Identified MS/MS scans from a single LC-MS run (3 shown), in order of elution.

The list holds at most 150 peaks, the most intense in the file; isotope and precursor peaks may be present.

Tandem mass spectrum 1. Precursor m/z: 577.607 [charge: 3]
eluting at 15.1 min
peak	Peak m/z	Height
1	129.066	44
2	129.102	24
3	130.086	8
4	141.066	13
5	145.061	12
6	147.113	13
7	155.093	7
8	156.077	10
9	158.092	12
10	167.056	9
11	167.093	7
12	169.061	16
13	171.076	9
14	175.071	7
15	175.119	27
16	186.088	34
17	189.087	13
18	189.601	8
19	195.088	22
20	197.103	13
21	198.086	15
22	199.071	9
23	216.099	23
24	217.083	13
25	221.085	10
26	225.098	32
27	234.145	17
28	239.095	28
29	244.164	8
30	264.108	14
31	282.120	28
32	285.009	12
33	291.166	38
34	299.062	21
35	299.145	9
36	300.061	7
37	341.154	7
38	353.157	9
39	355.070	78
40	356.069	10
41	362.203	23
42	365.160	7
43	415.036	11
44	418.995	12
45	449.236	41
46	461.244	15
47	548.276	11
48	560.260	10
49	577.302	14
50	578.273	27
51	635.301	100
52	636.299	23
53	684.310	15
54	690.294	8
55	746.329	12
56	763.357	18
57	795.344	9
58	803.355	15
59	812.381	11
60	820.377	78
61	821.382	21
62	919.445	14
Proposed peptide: AGSSR(+0.98)HSQVGQGESAGSK
Confidence: 90%
Calculated monoisotopic mass: 1729.7980 Da | Share of listed intensity explained: 61% | Backbone bonds with an ion: 13 of 17 | Order not fixed by the main ion series: A1-G2, S4-H6, G12-E13
Matched peaks:
129.066: b2+
129.102: y1-H2O+
130.086: y1-NH3+
145.061: internal GS
147.113: y1+
158.092: internal GQ-CO
175.071: internal SS
186.088: internal GQ
189.087: internal ES-CO
197.103: internal HS-CO
198.086: b3-H2O+
199.071: internal ES-H2O
216.099: b3+
217.083: internal ES
225.098: internal HS
234.145: y2+
291.166: y3+
299.145: b6++
353.157: internal HSQ
362.203: y4+
449.236: y5+
560.260: y6-H2O+
635.301: y7+
636.299: y7+ isotope
684.310: b7+
746.329: y8-NH3+
763.357: y8+
795.344: b8-NH3+
803.355: y9-NH3+
820.377: y9+
821.382: y9+ isotope
919.445: y10+

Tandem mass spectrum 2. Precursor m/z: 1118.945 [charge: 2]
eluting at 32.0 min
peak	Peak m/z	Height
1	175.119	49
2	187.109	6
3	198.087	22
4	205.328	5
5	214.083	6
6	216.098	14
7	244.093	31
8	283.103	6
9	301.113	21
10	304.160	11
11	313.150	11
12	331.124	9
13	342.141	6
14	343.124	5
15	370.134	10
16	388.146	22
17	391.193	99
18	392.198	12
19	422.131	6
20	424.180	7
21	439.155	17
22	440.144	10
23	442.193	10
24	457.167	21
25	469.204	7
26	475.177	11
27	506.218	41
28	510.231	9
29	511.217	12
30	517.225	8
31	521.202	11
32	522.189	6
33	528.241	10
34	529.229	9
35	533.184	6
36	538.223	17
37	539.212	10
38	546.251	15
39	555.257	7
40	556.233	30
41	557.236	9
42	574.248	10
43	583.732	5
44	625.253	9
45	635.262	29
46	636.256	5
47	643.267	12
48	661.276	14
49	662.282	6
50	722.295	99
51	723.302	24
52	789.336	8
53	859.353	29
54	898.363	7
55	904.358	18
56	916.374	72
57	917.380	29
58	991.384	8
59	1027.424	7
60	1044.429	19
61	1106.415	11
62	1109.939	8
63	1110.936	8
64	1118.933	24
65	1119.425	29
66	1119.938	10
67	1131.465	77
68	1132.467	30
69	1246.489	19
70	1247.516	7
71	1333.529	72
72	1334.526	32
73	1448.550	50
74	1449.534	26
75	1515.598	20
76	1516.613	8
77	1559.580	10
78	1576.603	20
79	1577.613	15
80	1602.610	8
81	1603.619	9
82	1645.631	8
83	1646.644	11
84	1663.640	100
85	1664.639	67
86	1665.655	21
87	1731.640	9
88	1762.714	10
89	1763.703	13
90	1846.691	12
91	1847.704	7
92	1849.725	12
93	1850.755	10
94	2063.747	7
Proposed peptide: N(+0.98)QGSSVSQDSDSQGHSEDSER
Confidence: 95%
Calculated monoisotopic mass: 2235.8748 Da | Share of listed intensity explained: 80% | Backbone bonds with an ion: 19 of 20 | Order not fixed by the main ion series: N1-Q2
Matched peaks:
175.119: y1+
187.109: internal SV
216.098: a2+
244.093: b2+
283.103: b3-H2O+
301.113: b3+
304.160: y2+
331.124: internal SQD
370.134: b4-H2O+
388.146: b4+
391.193: y3+
392.198: y3+ isotope
457.167: b5-H2O+
475.177: b5+
506.218: y4+
546.251: a6+
556.233: b6-H2O+
557.236: b6-H2O+ isotope
574.248: b6+
635.262: y5+
643.267: b7-H2O+
661.276: b7+
662.282: b7+ isotope
722.295: y6+
723.302: y6+ isotope
789.336: b8+
859.353: y7+
898.363: y8-H2O+
904.358: b9+
916.374: y8+
917.380: y8+ isotope
991.384: b10+
1044.429: y9+
1106.415: b11+
1109.939: parent-H2O++
1131.465: y10+
1132.467: y10+ isotope
1246.489: y11+
1333.529: y12+
1334.526: y12+ isotope
1448.550: y13+
1515.598: b15+
1516.613: b15+ isotope
1559.580: y14-NH3+
1576.603: y14+
1577.613: y14+ isotope
1602.610: b16+
1603.619: b16+ isotope
1645.631: y15-H2O+
1646.644: y15-H2O+ isotope
1663.640: y15+
1664.639: y15+ isotope
1665.655: y15+ 2nd isotope
1762.714: y16+
1763.703: y16+ isotope
1846.691: b18+
1847.704: b18+ isotope
1849.725: y17+

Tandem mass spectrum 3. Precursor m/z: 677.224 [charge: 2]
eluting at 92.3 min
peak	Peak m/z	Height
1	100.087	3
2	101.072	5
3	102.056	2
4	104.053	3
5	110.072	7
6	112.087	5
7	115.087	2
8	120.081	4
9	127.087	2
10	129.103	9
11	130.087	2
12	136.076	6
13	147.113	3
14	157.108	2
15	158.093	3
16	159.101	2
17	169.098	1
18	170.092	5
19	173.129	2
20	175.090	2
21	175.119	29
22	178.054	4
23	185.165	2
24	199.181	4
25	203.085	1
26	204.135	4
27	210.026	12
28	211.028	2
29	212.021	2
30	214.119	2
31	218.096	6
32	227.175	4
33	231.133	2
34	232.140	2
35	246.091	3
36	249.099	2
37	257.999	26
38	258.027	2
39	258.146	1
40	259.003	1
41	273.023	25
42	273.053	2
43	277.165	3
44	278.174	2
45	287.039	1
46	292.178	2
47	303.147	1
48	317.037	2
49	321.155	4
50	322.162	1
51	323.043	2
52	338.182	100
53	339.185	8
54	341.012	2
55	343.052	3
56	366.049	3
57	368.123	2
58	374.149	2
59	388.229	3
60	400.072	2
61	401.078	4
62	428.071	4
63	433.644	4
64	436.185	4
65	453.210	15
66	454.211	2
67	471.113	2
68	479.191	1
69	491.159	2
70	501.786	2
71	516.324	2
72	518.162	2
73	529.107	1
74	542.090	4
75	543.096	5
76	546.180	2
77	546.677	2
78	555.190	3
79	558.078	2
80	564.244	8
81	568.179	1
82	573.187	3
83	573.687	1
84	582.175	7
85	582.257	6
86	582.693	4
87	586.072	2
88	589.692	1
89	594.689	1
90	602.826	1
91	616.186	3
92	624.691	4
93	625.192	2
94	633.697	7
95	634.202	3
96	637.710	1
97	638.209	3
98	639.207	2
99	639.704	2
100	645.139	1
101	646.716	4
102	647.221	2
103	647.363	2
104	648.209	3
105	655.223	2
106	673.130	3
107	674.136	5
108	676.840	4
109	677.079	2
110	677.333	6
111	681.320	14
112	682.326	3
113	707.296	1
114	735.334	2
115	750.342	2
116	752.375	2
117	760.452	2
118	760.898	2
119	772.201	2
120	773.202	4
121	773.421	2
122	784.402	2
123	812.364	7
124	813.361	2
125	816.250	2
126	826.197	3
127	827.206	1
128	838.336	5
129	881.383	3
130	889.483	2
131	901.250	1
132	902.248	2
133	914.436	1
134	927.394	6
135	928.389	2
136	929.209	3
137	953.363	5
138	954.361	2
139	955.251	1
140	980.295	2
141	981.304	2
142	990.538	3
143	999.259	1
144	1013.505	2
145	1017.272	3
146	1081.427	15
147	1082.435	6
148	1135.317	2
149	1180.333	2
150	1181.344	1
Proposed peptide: NMQDMVEDYR with an iron(III) ion in place of three protons (+52.911 Da) (unlocalised)
Confidence: 90%
Matched peaks:
101.072: Imm-Q
102.056: Imm-E
104.053: Imm-M
112.087: Imm-R-NH3
136.076: Imm-Y
157.108: y1-H2O+
158.093: y1-NH3+
175.119: y1+
218.096: a2+
246.091: b2+
321.155: y2-NH3+
338.182: y2+
339.185: y2+ isotope
374.149: b3+
436.185: y3-NH3+
453.210: y3+
454.211: y3+ isotope
542.090: b4+
564.244: y4-H2O+
582.257: y4+
645.139: a5+
673.130: b5+
681.320: y5+
682.326: y5+ isotope
772.201: b6+
812.364: y6+
813.361: y6+ isotope
901.250: b7+
980.295: y7+
981.304: y7+ isotope

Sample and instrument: Sample organism: Homo sapiens. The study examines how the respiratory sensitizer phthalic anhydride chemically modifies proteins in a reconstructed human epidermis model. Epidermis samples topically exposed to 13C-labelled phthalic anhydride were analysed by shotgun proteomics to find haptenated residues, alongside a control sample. Recorded for this sample: material: reconstructed human epidermis; treatment: phthalic anhydride (13C). Proteins were digested with trypsin. Tandem mass spectra were obtained on Q Exactive HF.